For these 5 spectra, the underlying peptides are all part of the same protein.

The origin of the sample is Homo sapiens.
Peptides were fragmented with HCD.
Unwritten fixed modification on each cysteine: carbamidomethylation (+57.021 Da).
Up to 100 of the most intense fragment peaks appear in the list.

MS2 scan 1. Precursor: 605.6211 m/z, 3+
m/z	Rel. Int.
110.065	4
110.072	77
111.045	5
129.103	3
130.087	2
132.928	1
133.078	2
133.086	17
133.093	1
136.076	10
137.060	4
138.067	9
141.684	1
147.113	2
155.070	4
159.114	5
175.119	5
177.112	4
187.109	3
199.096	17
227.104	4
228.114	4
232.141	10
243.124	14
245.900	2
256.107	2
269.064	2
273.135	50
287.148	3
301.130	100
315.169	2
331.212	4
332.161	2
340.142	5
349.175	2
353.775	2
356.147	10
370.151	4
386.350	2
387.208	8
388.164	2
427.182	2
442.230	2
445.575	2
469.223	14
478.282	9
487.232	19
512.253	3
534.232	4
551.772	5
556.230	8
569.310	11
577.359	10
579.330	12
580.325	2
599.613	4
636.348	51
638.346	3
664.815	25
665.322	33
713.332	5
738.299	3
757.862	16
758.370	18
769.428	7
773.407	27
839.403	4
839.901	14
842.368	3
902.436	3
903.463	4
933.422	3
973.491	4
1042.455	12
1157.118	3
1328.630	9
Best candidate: HYSVPEEAEHGTFVGR (confidence 99%)
Labelled peaks: 110.072 = H immonium, 136.076 = Y immonium, 159.114 = internal SV-CO, 175.119 = y1, 187.109 = internal SV, 227.104 = internal PE, 232.141 = y2, 273.135 = a2, 301.130 = b2, 331.212 = y3, 356.147 = internal PEE, 370.151 = b3-H2O, 387.208 = y7 2+, 388.164 = b3, 427.182 = internal PEEA, 469.223 = b4-H2O, 478.282 = y4, 487.232 = b4, 551.772 = y10 2+, 556.230 = internal PEEAE, 579.330 = y5, 599.613 = p-H2O 3+, 636.348 = y6, 664.815 = y12 2+, 665.322 = y12 2+ isotope, 713.332 = b6, 757.862 = y14 2+, 758.370 = y14 2+ isotope, 773.407 = y7, 839.403 = y15 2+, 842.368 = b7, 902.436 = y8, 973.491 = y9, 1042.455 = b9, 1328.630 = y12

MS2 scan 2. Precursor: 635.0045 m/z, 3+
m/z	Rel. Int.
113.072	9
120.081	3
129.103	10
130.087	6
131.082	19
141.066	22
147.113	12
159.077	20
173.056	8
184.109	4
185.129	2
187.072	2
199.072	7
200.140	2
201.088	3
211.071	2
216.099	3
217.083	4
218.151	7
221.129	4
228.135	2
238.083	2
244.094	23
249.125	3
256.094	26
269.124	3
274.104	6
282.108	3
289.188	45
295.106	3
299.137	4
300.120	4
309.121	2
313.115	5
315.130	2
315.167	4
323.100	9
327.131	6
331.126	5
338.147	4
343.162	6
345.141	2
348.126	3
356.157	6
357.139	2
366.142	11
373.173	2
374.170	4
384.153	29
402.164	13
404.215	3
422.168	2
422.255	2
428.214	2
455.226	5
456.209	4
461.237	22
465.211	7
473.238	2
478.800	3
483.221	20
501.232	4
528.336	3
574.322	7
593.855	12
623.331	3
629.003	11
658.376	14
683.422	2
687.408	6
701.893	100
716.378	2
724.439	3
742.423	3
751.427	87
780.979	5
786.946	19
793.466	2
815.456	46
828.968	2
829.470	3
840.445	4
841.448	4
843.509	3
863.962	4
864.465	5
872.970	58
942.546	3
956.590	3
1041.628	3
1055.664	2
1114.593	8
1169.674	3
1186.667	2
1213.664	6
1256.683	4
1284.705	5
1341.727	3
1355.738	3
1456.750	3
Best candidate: GTDGAVSEMVLRSVGAGVVV (confidence 99%)
Labelled peaks: 131.082 = a2, 141.066 = b2-H2O, 159.077 = b2, 173.056 = internal DG, 199.072 = internal TD-H2O, 217.083 = internal TD, 228.135 = internal GAV, 244.094 = internal DGA, 256.094 = b3-H2O, 274.104 = b3, 313.115 = b4-H2O, 315.167 = internal GAVS, 331.126 = b4, 343.162 = internal DGAV, 345.141 = internal TDGA, 348.126 = internal SEM, 374.170 = a5, 384.153 = b5-H2O, 402.164 = b5, 422.255 = y9 2+, 473.238 = a6, 478.800 = y10 2+, 483.221 = b6-H2O, 501.232 = b6, 528.336 = y11 2+, 593.855 = y12 2+, 629.003 = p-H2O 3+, 658.376 = y13 2+, 687.408 = y8, 701.893 = y14 2+, 742.423 = y15-H2O 2+, 751.427 = y15 2+, 786.946 = y16 2+, 815.456 = y17 2+, 843.509 = y9, 863.962 = y18-H2O 2+, 864.465 = y18-NH3 2+, 872.970 = y18 2+, 956.590 = y10, 1055.664 = y11, 1169.674 = y12-NH3

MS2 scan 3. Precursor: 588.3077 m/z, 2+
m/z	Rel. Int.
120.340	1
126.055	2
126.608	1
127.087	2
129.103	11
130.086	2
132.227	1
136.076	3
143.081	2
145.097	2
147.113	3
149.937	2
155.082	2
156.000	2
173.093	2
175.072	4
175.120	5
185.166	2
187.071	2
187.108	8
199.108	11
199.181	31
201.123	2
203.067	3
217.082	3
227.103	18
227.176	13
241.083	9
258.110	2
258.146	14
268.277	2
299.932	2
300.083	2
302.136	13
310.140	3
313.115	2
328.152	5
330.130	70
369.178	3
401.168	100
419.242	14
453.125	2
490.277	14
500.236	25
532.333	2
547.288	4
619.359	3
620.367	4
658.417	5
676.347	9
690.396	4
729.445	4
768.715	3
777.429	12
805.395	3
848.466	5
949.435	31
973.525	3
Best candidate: PETASASIPFR (confidence 99%)
Labelled peaks: 175.120 = y1, 199.108 = a2, 227.103 = b2, 310.140 = b3-H2O, 328.152 = b3, 419.242 = y3, 619.359 = y5, 690.396 = y6, 777.429 = y7, 848.466 = y8

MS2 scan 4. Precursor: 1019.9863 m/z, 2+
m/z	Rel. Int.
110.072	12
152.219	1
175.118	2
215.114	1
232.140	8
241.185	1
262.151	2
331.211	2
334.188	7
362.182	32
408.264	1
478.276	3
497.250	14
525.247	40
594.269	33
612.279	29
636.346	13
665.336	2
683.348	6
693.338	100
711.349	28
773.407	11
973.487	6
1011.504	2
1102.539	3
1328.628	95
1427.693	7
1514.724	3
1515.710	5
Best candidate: (-17.03)-QLHYSVPEEAEHGTFVGR (confidence 99%)
Labelled peaks: 110.072 = H immonium, 175.118 = y1, 215.114 = y2-NH3, 232.140 = y2, 331.211 = y3, 334.188 = a3, 362.182 = b3, 478.276 = y4, 497.250 = a4, 525.247 = b4, 594.269 = b5-H2O, 612.279 = b5, 636.346 = y6, 683.348 = a6, 693.338 = b6-H2O, 711.349 = b6, 773.407 = y7, 973.487 = y9, 1102.539 = y10, 1328.628 = y12, 1427.693 = y13, 1514.724 = y14

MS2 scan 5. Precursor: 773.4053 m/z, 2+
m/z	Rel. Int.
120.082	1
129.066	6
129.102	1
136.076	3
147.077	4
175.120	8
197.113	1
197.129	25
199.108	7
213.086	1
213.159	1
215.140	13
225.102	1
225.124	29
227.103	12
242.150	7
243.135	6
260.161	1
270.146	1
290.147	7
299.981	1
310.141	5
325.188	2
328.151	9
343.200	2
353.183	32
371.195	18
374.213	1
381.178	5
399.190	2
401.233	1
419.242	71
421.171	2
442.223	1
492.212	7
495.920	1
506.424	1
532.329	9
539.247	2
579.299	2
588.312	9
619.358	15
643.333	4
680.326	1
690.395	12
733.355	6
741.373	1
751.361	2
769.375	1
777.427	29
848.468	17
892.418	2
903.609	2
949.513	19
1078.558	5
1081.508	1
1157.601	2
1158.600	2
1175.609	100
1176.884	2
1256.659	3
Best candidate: ELQPETASASIPFR (confidence 90%)
Labelled peaks: 120.082 = F immonium, 175.120 = y1, 199.108 = internal PE-CO, 215.140 = a2, 225.124 = b2-H2O, 227.103 = internal PE, 242.150 = internal LQ, 243.135 = b2, 310.141 = internal PET-H2O, 328.151 = internal PET, 343.200 = a3, 353.183 = b3-H2O, 371.195 = b3, 399.190 = internal PETA, 401.233 = y3-H2O, 419.242 = y3, 532.329 = y4, 579.299 = y11-H2O 2+, 588.312 = y11 2+, 619.358 = y5, 643.333 = y12-H2O 2+, 680.326 = b6-H2O, 690.395 = y6, 751.361 = b7-H2O, 769.375 = b7, 777.427 = y7, 848.468 = y8, 949.513 = y9, 1078.558 = y10, 1157.601 = y11-H2O, 1158.600 = y11-H2O isotope, 1175.609 = y11

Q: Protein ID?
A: Protocadherin alpha-9 (PCDHA9, Q9Y5H5).

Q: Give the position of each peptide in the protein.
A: QLHYSVPEEAEHGTFVGR (30-47), HYSVPEEAEHGTFVGR (32-47), GTDGAVSEMVLRSVGAGVVV (572-591), ELQPETASASIPFR (610-623), PETASASIPFR (613-623).

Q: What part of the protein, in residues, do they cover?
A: Sequence coverage is 5% (52 of 950 residues).